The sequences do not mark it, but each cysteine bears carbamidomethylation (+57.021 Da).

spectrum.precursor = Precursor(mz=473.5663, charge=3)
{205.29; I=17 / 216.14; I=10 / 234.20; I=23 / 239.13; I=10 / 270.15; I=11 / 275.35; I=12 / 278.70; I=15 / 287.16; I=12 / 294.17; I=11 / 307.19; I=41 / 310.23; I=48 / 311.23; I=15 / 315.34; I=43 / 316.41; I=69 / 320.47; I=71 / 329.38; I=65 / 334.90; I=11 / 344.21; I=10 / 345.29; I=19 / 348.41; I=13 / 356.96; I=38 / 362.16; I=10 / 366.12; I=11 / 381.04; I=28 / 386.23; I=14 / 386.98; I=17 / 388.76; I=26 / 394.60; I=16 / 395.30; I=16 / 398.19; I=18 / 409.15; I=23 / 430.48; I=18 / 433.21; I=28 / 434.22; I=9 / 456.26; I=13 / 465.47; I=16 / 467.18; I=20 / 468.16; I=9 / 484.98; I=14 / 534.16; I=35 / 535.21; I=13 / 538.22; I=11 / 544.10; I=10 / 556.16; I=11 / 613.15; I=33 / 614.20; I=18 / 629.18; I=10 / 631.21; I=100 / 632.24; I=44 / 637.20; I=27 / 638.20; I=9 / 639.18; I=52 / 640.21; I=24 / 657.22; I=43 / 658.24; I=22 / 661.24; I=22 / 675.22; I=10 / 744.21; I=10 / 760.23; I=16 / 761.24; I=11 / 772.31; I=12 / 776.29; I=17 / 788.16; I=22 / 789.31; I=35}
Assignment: HRDFTMPTAQSK
Confidence: firm
Next best: none close
Calculated monoisotopic mass: 1417.6772 Da
Error: -0.1 ppm
Intensity explained: 43%
Backbone bonds with an ion: 9 of 11
Species: Bacillus subtilis
Stretches of unproven order: H1-R2, S11-K12
Ions assigned: 234.20 y2+, 278.70 b4++, 294.17 b2+, 316.41 y6++, 329.38 b5++ or b8+++, 362.16 y3+, 394.60 b6++, 409.15 b3+, 433.21 y4+, 434.22 y4+ M+1, 534.16 y5+, 535.21 y5+ M+1, 556.16 b4+, 631.21 y6+, 632.24 y6+ M+1, 639.18 b5-H2O+, 640.21 b5-H2O+ M+1, 657.22 b5+, 658.24 b5+ M+1, 788.16 b6+

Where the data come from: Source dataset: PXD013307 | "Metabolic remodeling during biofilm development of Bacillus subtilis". Derived from Bacillus subtilis subsp. subtilis NCIB 3610 = ATCC 6051 = DSM 10. Sample details: strain: NCIB 3610; material: pellicle biofilm cells; time: 28 h. Proteolysis: trypsin. Acquired with HCD fragmentation. Fragments were measured at unit resolution, so match them within 0.5 m/z.